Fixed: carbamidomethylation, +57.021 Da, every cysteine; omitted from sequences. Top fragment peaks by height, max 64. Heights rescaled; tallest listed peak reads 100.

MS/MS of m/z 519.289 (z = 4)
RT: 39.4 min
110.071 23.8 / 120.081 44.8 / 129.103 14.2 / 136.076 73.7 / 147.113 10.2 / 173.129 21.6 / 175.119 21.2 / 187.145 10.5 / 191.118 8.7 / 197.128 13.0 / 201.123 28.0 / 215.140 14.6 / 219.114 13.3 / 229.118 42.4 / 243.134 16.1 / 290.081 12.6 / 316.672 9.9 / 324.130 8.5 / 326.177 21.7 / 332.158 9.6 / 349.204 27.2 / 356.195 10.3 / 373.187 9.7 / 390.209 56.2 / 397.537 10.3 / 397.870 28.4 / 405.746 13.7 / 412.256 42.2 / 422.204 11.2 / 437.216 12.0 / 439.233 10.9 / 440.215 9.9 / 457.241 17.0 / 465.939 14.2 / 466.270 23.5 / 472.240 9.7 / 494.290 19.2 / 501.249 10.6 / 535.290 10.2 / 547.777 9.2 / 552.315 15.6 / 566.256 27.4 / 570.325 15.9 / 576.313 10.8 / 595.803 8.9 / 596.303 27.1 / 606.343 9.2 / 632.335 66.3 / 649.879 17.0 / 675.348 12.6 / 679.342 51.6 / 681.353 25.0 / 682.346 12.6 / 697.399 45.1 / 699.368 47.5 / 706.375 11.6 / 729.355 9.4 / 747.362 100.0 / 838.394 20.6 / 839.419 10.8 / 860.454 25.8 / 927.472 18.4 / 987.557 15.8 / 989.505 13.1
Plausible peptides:
#1 LEGHELPPTLPEHLVPPAK (prob. 90%)
Modified residues: none | Calculated mass: 2073.1259 Da | Bonds covered: 8 of 18 | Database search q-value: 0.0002 | Precursor neutral mass: 2073.127 Da | Residues whose order the peaks leave open: L1-E2, G3-H4, P8-L10, P11-V15, P16-A18
Assignments:
Imm-H 110.071
y1-H2O 129.103
y1 147.113
y2-NH3 201.123
a2 215.140
b4++ 219.114
b2 243.134
internal-EGH 324.130
y4 412.256
b4 437.216
y13+++ 465.939
y13+++ M+1 466.270
y9++ 494.290
b10-H2O++ 535.290
b5 566.256
internal-PEHLV 576.313
y12++ 649.879
internal-PTLPEH 675.348
b6 679.342
y9 987.557
Probably co-isolated: QVQTLEIDLESQR, charge 3, m/z 520.27; its peaks: y1 175.119, b3 356.195, y3 390.209, b4 457.241, b5 570.325, y5 632.335, b6 699.368, y6 747.362, y7 860.454

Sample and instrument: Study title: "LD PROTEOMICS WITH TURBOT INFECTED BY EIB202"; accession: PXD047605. The sample analysed here came from Scophthalmus maximus. Sample details: material: liver lipid droplets; time: 48 hours post-injection; treatment: PBS injection (control). Digestion was done with trypsin. The peptide ions were fragmented by HCD; the mass spectrometer was Q Exactive HF.